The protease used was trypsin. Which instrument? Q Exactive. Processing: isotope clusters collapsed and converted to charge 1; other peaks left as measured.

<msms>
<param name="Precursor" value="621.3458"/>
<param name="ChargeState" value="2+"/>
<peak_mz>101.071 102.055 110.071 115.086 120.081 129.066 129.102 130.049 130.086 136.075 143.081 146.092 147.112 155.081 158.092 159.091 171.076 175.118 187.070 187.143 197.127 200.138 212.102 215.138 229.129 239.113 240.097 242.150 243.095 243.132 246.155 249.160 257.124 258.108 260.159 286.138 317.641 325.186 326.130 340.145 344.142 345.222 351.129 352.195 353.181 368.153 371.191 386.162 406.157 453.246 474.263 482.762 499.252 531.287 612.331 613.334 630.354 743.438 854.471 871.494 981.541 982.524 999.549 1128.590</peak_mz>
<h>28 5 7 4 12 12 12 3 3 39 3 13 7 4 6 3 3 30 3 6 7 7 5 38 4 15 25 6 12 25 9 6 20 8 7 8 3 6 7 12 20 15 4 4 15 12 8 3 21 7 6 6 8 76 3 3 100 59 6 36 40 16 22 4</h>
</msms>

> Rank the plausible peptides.
IEQQIVGEVAR
Match confidence: 0.99

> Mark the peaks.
[(101.071, "imm(Q)"), (102.055, "imm(E)"), (158.092, "y1-NH3"), (175.118, "y1"), (187.070, "int. GE"), (215.138, "a2"), (229.129, "y2-NH3"), (240.097, "int. EQ-H2O"), (242.150, "int. QI"), (243.132, "b2"), (246.155, "y2"), (257.124, "int. QQ"), (258.108, "int. EQ"), (286.138, "int. VGE"), (345.222, "y3"), (353.181, "b3-H2O"), (368.153, "int. EQQ-H2O"), (371.191, "b3"), (386.162, "int. EQQ"), (474.263, "y4"), (499.252, "b4"), (531.287, "y5"), (612.331, "b5"), (613.334, "y6-NH3"), (630.354, "y6"), (743.438, "y7"), (854.471, "y8-NH3"), (871.494, "y8"), (981.541, "y9-H2O"), (982.524, "y9-NH3"), (999.549, "y9"), (1128.590, "y10")]

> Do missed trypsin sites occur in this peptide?
No missed sites.

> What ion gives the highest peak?
m/z: 630.354 | Ion: y6 | Description: the last 6 residues (VGEVAR), charge 1+